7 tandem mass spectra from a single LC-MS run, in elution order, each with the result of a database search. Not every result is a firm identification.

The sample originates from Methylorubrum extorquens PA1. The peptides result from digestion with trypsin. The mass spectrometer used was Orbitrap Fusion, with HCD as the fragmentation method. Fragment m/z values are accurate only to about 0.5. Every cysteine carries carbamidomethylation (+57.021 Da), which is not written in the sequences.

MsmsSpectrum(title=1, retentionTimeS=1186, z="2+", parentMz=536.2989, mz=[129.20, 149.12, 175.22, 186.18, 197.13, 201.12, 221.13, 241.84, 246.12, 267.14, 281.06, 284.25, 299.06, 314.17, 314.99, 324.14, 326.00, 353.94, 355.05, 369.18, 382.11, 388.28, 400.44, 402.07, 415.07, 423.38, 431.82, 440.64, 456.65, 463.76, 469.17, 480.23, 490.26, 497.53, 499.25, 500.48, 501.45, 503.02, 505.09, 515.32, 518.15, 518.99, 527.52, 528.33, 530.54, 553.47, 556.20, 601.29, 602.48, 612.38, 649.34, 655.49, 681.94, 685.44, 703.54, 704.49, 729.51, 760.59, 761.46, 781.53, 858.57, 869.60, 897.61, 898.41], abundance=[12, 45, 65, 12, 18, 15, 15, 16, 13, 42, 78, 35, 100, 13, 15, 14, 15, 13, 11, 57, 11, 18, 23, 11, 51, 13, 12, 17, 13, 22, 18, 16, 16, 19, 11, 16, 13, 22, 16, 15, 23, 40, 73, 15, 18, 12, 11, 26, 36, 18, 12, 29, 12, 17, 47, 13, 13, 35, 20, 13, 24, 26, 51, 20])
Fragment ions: {"175.22": "y(1) +R", "703.54": "y(7)", "369.18": "b(3) +RDP", "553.47": "b(5) +AL", "897.61": "b(9)", "685.44": "y(7)-H2O", "423.38": "b(4)-NH3", "129.20": "a(1)", "869.60": "a(9)", "527.52": "prec-H2O^2+", "704.49": "y(7) 13C"}
Peptide call: RDPALSTVGR
Confidence: 0.35
Alternative assignments: anything else [0.65]

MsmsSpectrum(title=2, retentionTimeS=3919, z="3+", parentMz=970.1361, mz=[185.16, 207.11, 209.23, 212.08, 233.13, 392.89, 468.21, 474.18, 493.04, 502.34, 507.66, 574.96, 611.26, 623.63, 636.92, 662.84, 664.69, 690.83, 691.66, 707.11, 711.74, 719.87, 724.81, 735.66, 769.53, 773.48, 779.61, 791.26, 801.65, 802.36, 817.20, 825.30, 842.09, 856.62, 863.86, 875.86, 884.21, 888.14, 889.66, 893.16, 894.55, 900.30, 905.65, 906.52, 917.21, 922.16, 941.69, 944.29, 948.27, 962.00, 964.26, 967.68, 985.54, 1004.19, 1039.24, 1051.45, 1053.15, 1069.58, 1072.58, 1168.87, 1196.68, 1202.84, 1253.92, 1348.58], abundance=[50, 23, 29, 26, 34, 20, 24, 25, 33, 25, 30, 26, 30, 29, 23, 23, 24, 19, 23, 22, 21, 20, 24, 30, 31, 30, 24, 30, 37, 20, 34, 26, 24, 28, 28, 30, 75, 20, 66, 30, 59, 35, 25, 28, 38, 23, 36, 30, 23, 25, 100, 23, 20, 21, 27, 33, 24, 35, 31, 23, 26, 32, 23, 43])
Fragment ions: nothing assigned
Peptide call: not identified

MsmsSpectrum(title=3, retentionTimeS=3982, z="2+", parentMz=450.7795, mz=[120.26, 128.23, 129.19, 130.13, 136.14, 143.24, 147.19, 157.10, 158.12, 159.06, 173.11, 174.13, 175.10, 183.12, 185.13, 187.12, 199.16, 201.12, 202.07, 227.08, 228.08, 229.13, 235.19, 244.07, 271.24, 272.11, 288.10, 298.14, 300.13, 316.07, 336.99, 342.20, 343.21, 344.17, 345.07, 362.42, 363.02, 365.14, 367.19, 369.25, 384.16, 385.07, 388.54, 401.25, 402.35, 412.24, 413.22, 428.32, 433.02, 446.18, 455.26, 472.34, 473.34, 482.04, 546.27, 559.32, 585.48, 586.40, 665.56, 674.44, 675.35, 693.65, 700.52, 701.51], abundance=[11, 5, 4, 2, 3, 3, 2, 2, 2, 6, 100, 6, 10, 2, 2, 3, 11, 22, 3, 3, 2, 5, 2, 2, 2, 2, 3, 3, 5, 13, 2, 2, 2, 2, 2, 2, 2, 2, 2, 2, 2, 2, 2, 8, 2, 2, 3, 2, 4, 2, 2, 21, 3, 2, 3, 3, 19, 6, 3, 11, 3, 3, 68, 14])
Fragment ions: {"175.10": "y(1) +R", "401.25": "y(3) +LL", "472.34": "y(4) +A", "585.48": "y(5) +L", "700.52": "y(6) +D", "201.12": "b(2) +SI", "316.07": "b(3) +D", "157.10": "y(1)-H2O", "298.14": "b(3)-H2O", "173.11": "a(2)", "402.35": "y(3) 13C", "473.34": "y(4) 13C", "586.40": "y(5) 13C", "701.51": "y(6) 13C"}
Peptide call: SIDLALLR
Confidence: 0.95
Alternative assignments: none in contention
Calculated monoisotopic mass: 899.5440 Da | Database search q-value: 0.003

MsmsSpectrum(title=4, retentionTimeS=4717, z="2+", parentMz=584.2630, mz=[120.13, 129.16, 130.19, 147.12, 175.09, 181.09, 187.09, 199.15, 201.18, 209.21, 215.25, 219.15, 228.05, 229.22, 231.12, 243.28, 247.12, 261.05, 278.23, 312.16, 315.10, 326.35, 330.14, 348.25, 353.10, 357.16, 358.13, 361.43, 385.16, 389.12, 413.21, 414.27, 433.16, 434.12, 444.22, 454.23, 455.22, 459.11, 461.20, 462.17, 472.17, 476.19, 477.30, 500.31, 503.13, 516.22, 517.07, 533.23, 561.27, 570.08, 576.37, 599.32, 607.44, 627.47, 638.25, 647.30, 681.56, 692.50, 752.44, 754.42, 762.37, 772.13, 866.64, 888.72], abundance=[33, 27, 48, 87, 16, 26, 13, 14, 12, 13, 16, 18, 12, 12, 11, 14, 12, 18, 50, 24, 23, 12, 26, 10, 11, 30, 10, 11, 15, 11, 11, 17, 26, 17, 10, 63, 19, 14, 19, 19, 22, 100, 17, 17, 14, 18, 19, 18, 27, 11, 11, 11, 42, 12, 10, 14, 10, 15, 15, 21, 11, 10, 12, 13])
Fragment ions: {"147.12": "y(1) +Q", "278.23": "y(2) +M", "476.19": "y(4) +PT", "607.44": "y(5) +M", "129.16": "b(2) +AG", "315.10": "b(4) +AD", "462.17": "b(5) +F", "561.27": "b(6) +V", "692.50": "b(7) +M", "444.22": "b(5)-H2O", "120.13": "immonium F", "477.30": "y(4) 13C"}
Peptide call: AGADFVMPTMQ
Confidence: 0.98
Alternative assignments: none in contention
Calculated monoisotopic mass: 1166.5100 Da | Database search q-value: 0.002

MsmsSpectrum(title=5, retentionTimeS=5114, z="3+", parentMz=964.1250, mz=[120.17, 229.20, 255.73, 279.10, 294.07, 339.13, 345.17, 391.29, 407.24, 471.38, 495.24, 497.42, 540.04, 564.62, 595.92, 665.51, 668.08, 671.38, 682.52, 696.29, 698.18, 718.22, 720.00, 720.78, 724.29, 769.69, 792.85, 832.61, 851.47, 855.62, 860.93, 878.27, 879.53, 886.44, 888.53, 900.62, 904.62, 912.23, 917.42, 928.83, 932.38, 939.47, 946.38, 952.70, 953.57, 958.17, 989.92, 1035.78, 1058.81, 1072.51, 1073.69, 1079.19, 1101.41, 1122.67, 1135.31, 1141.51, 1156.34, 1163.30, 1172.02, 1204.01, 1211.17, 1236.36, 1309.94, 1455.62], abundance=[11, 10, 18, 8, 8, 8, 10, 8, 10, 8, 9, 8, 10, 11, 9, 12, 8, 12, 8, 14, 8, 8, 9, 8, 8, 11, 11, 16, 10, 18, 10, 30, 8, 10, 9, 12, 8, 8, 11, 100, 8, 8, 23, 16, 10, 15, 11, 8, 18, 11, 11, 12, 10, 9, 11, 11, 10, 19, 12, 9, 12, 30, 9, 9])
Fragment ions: nothing assigned
Peptide call: no reliable match

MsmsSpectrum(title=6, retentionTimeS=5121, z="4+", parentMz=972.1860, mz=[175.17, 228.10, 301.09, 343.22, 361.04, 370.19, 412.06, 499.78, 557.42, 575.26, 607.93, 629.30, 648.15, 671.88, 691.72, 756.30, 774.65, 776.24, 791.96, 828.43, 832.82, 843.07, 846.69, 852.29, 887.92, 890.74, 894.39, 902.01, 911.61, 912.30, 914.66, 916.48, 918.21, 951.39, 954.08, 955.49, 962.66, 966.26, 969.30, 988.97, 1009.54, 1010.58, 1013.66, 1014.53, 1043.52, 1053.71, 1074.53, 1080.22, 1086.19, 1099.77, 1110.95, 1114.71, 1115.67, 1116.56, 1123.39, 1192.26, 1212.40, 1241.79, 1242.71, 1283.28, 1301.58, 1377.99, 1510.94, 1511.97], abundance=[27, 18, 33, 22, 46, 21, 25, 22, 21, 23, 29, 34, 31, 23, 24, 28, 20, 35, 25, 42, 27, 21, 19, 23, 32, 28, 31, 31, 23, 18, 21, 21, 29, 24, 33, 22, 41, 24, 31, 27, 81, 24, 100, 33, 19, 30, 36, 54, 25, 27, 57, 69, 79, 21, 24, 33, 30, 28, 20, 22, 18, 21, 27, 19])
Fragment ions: nothing assigned
Peptide call: not identified

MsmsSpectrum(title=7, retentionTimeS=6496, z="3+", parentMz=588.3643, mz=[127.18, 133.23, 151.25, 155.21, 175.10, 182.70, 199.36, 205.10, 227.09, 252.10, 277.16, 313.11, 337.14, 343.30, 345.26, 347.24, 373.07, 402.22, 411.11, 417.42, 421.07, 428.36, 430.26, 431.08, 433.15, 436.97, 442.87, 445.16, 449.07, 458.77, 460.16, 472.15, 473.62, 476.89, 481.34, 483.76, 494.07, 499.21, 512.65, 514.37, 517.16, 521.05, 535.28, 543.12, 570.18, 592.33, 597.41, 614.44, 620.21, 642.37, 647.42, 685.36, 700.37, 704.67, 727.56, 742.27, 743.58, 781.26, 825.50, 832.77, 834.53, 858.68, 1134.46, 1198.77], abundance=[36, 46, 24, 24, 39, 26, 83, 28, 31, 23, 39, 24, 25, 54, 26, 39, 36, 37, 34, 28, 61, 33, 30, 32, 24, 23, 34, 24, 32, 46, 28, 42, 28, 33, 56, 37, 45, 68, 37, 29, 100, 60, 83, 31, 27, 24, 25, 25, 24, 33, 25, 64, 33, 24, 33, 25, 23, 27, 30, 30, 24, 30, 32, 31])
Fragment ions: {"175.10": "y(1) +R", "345.26": "y(3) +LG", "402.22": "y(4) +G", "685.36": "y(7) +LVA", "343.30": "y(7)^2+", "1198.77": "y(12)", "825.50": "y(17)^2+", "227.09": "b(2) +LL", "433.15": "b(9)^2+", "483.76": "b(10)^2+ +T"}
Peptide call: LLLPGAAVETLLVAGLGR
Confidence: 0.90
Alternative assignments: none in contention
Calculated monoisotopic mass: 1762.0717 Da | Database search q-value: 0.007